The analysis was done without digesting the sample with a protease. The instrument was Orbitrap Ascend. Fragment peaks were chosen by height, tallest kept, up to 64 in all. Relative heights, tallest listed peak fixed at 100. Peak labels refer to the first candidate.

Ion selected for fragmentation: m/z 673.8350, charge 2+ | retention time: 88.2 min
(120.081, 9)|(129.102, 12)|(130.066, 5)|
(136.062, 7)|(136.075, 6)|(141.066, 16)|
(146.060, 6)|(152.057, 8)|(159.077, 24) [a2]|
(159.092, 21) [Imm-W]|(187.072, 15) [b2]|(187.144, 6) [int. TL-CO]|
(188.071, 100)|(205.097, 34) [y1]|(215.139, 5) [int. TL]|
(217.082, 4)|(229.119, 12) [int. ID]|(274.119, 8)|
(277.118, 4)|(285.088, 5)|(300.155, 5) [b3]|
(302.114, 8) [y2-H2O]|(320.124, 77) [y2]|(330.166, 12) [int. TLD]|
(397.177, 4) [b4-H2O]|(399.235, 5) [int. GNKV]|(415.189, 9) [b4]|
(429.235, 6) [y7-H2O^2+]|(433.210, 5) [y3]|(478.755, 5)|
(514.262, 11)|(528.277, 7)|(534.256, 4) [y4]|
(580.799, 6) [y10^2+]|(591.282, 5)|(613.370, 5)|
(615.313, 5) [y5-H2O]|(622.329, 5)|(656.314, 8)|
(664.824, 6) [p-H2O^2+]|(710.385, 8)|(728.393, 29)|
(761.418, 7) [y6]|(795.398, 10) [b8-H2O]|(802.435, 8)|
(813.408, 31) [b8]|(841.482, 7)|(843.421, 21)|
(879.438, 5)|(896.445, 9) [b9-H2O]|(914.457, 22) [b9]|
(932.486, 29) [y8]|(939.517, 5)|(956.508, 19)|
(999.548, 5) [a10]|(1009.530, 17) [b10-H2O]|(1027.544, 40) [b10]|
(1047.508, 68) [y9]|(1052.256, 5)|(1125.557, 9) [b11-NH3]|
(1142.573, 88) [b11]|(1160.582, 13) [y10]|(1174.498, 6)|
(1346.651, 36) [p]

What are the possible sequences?
1) GEIDGNKVTLDW 99%

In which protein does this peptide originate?
Nucleolin (NCL, P19338), residues 633 to 644.